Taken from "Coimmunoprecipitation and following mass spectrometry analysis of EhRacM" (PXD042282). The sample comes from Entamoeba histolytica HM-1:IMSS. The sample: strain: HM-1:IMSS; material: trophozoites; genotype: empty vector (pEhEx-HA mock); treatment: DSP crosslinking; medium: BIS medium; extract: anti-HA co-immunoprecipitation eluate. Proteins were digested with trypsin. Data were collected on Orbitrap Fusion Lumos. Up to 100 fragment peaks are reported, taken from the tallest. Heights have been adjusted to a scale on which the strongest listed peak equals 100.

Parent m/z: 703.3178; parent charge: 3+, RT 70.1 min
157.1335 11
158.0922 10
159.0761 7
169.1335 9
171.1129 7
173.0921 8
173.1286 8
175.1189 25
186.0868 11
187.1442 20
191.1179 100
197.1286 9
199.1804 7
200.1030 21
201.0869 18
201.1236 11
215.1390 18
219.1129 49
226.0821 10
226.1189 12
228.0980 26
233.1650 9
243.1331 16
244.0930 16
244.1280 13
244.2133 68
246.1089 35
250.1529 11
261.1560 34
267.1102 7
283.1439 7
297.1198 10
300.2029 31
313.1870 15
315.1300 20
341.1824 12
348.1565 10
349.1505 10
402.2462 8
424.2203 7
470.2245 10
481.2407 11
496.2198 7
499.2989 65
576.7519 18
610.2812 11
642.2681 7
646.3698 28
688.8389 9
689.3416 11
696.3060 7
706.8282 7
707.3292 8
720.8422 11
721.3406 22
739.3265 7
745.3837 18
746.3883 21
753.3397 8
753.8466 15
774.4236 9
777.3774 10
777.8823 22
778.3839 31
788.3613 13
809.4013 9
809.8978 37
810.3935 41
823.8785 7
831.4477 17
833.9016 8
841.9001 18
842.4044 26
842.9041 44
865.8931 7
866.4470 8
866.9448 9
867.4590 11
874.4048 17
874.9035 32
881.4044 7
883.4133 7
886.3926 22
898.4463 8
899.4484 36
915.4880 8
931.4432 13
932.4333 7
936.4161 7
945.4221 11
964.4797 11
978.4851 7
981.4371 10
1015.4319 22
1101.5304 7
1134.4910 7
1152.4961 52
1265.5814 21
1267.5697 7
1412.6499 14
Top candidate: FAENAYFIHEFEEGYNK (high, 99%)
Elemental formula: C99H130N22O30; Bonds covered: 14 of 16; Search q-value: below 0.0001; Organism: Entamoeba histolytica; Order not shown by the fragments: F1-A2, N16-K17
Fragment ions: 191.1179 -> a2, 219.1129 -> b2, 244.1280 -> y2-NH3, 261.1560 -> y2, 297.1198 -> internal AEN-H2O, 315.1300 -> internal AEN, 348.1565 -> b3, 349.1505 -> internal NAY, 424.2203 -> y3, 481.2407 -> y4, 496.2198 -> internal NAYF, 576.7519 -> y9^2, 610.2812 -> y5, 696.3060 -> b6, 706.8282 -> y11^2, 707.3292 -> y11^2 iso1, 739.3265 -> y6, 788.3613 -> y12^2, 823.8785 -> y13^2, 886.3926 -> y7, 936.4161 -> y15-H2O^2, 945.4221 -> y15^2, 1015.4319 -> y8, 1134.4910 -> y9-H2O, 1152.4961 -> y9, 1265.5814 -> y10, 1412.6499 -> y11